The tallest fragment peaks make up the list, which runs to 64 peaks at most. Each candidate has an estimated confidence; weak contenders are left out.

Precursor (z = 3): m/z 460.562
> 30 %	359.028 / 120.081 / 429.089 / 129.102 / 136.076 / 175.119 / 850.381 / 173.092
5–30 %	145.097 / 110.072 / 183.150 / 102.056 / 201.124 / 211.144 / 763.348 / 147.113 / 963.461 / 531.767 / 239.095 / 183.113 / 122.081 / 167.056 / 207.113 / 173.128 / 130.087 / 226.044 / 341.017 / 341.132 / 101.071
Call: TAFPLSNSYSHR, 90%
Monoisotopic mass: 1378.6630 Da | Share of listed intensity explained: 55% | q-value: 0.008 | Order not fixed by the main ion series: T1-A2, F3-P4, N7-H11
Explained peaks:
120.08,immonium F
136.08,immonium Y
175.12,y1+
850.38,y7+
173.09,b2+
145.10,a2+
110.07,immonium H
183.15,int PL-CO
201.12,int LS
211.14,int PL
763.35,y6+
963.46,y8+
183.11,int LS-H2O
173.13,int LS-CO

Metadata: Organism of origin: Vibrio cholerae O1 biovar El Tor str. N16961. The sample: material: cell lysate immunoprecipitate; genotype: wild type with SPA-tagged vcdP over-expression plasmid; treatment: anti-FLAG pull-down; medium: LB; time: mid-log phase. Peptides were generated by digestion with trypsin. Acquisition details: instrument Q Exactive Plus, fragmentation HCD.